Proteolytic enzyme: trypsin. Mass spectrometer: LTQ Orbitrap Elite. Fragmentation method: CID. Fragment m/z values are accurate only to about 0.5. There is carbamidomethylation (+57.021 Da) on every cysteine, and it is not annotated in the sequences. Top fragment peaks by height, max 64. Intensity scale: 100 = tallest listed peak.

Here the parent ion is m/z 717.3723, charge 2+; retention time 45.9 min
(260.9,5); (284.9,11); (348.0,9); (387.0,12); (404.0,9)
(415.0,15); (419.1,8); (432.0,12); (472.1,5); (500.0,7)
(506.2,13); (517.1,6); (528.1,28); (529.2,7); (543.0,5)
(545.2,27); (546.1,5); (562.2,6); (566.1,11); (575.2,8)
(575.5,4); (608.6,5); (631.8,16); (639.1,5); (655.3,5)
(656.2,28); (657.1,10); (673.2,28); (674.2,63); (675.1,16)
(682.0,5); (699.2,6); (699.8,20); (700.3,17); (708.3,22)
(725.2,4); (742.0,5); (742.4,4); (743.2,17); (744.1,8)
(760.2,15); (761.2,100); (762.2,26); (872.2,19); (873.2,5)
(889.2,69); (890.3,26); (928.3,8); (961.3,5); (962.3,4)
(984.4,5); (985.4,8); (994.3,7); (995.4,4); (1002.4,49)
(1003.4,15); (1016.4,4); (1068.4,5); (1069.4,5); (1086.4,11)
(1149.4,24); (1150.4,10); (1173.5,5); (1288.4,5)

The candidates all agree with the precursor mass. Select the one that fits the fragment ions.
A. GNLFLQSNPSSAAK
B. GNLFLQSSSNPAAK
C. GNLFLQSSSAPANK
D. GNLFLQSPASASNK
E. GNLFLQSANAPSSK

D fits best. Matches (b and y ions) = 12 for A, 13 for B, 15 for C, 19 for D and 13 for E.

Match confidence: 99%
What each peak is: y2 260.9, y3 348.0, y4 419.1, y5 506.2, y7 674.2, y8 761.2, y9 889.2, y10 1002.4, y11 1149.4, y11++ 575.2, y12++ 631.8, b3 284.9, b4 432.0, b5 545.2, b6 673.2, b7 760.2, b9 928.3, b11 1086.4, b12 1173.5, y9-NH3 872.2, y10-H2O 984.4, y10-NH3 985.4, y11-H2O++ 566.1, b4-NH3 415.0, b5-NH3 528.1, b6-H2O 655.3, b11-H2O 1068.4, b11-NH3 1069.4, a4 404.0, a5 517.1, b6-NH3 or y7-H2O 656.2, b7-NH3 or y8-H2O 743.2, parent-H2O++ 708.3, b5-NH3 M+1 529.2, b5 M+1 546.1, y7 M+1 675.1, y8 M+1 762.2, y9-NH3 M+1 873.2, y9 M+1 890.3, y10 M+1 1003.4, y11 M+1 1150.4